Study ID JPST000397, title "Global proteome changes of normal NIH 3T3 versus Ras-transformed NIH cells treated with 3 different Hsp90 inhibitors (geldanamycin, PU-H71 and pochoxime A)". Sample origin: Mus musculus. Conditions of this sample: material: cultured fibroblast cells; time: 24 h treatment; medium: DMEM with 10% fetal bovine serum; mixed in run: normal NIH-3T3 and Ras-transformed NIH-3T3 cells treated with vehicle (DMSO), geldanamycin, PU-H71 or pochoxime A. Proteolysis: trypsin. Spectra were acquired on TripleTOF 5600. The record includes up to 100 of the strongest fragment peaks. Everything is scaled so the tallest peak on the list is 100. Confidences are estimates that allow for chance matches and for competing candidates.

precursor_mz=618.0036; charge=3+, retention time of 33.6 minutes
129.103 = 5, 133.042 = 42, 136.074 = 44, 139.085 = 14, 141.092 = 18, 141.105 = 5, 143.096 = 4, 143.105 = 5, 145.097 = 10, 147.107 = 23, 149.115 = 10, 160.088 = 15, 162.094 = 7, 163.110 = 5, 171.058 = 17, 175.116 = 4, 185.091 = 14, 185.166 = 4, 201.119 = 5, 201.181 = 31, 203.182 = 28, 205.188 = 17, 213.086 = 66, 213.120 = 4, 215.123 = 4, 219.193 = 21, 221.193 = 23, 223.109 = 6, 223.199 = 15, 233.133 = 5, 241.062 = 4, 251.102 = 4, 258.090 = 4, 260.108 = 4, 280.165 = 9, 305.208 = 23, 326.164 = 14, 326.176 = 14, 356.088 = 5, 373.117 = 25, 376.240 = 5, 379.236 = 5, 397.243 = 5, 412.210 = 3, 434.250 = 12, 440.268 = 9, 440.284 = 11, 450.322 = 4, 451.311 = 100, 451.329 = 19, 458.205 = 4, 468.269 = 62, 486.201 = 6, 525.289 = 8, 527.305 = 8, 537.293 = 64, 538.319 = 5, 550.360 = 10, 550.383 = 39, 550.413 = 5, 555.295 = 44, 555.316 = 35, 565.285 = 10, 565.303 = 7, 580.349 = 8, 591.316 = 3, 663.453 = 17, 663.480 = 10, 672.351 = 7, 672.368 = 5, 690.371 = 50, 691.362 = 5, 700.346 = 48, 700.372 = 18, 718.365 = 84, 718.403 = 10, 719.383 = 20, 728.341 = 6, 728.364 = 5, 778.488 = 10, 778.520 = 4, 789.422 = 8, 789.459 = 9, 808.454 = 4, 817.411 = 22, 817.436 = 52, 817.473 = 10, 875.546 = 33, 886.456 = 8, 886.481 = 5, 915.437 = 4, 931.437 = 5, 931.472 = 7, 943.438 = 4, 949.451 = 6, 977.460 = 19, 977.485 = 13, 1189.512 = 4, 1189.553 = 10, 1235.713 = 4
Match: [iTRAQ8plex]-YSYVC[Carbamidomethyl]PDLVK[iTRAQ8plex], 99%
Modifications: an iTRAQ 8-plex tag on the N-terminus, carbamidomethylation on C5 and an iTRAQ 8-plex tag on K10
Calculated monoisotopic mass: 1851.0062 Da
Error: -9.3 ppm
Protein match: Actin-related protein 3 (Actr3, Q99JY9)
Organism: Mus musculus
Peak labels: Imm-C(cam) at 133.042, Imm-Y at 136.074, PD-CO internal at 185.091, PD internal at 213.086, SY internal at 251.102, C[Carbamidomethyl]P internal at 258.090, tag ion at 305.208, C[Carbamidomethyl]PD internal at 373.117, a1 at 440.284, y1 at 451.311, b1 at 468.269, C[Carbamidomethyl]PDL internal at 486.201, a2 at 527.305, b2-H2O at 537.293, y2 at 550.383, b2 at 555.316, y3 at 663.480, a3 at 690.371, b3-H2O at 700.372, b3 at 718.365, y4 at 778.488, b4 at 817.436, y5 at 875.546, b5 at 977.460, b7 at 1189.553